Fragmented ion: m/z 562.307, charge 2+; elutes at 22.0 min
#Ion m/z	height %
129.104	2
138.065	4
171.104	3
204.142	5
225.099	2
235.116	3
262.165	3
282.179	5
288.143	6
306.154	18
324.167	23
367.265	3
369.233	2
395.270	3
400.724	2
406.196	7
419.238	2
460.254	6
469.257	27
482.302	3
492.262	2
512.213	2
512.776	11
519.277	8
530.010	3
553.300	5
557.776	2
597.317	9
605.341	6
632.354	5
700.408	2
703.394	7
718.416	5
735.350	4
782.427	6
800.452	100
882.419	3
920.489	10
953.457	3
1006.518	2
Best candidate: VSHPALLSDGK (confidence 99%)
Modifications: none; Bonds covered: 8 of 10; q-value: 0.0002; From protein: Laminin subunit alpha-1 (Lama1, P19137); Protein positions: 2794-2804; Species: Mus musculus; Precursor neutral mass: 1122.599 Da
Ions assigned: 800.452 -> y8 | 469.257 -> y9 2+ | 324.167 -> b3 | 306.154 -> b3-H2O | 512.776 -> y10 2+ | 920.489 -> b9 | 519.277 -> y5 | 406.196 -> y4 | 703.394 -> y7 | 782.427 -> y8-H2O | 460.254 -> y9-H2O 2+ | 605.341 -> b6 | 282.179 -> internal-PAL | 718.416 -> b7 | 553.300 -> p-H2O 2+ | 632.354 -> y6 | 129.104 -> y1-H2O | 225.099 -> internal-SH | 1006.518 -> y10-H2O | 400.724 -> y8 2+ | 419.238 -> internal-HPAL | 492.262 -> b5 | 700.408 -> b7-H2O

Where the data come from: The specimen is from Mus musculus. Sample details: time: adult. The digest was prepared with trypsin. MS instrument: TripleTOF 5600.